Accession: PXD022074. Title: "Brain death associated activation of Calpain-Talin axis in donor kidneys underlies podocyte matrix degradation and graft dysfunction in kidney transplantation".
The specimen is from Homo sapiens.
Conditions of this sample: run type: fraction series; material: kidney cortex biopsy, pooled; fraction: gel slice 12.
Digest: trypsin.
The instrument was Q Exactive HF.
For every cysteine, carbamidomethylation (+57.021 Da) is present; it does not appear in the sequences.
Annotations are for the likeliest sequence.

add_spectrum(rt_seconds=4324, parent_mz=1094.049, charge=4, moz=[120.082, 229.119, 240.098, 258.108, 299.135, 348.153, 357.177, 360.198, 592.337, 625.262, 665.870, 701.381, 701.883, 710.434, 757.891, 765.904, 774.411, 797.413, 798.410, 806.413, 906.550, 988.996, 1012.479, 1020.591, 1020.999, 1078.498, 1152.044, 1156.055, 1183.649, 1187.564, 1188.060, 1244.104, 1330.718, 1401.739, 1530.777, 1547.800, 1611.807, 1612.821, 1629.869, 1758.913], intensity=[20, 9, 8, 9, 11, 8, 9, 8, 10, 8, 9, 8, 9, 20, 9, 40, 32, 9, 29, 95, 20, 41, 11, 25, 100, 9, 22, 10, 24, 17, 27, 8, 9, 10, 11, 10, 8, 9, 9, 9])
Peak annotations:
y3 +QGR	360.198
y14^2+	757.891
y15 +P	1611.807
y15^2+	806.413
y19^2+	1020.999
y20^2+ +D	1078.498
y21^2+ +F	1152.044
y22^2+ +A	1187.564
y23^2+ +I	1244.104
b6	710.434
b8 +PV	906.550
b9 +N	1020.591
b10 +Y	1183.649
b10^2+	592.337
b11 +F	1330.718
b11^2+	665.870
b12 +A	1401.739
b12^2+	701.381
b13 +E	1530.777
b13^2+	765.904
b14 +V	1629.869
b15 +E	1758.913
y15-CH4SO^2+	774.411
y15-H2O^2+	797.413
y19-CH4SO^2+	988.996
y19-NH3^2+	1012.479
b14-NH3	1612.821
int(EV)	229.119
int(EQ-H2O)	240.098
int(EQ)	258.108
int(PSN)	299.135
int(FAE)	348.153
int(VEQ)	357.177
imm. F	120.082
b12^2+ isotope	701.883
y22^2+ isotope	1188.060
Proposed peptide: LVLNRNPVNYFAEVEQIAFDPSNMPPGIEASPDKM[+15.9949]LQGR (probable)
Modified residues: oxidation on M35 | Chemical formula: C193H302N52O60S2 | Monoisotopic mass: 4372.1620 Da | Share of listed intensity explained: 92% | Backbone bonds with an ion: 17 of 38 | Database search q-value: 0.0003 | Precursor neutral mass: 4372.167 Da | Order not shown by the fragments: L1-N6, P7-V8, P21-M24, P26-L36, Q37-R39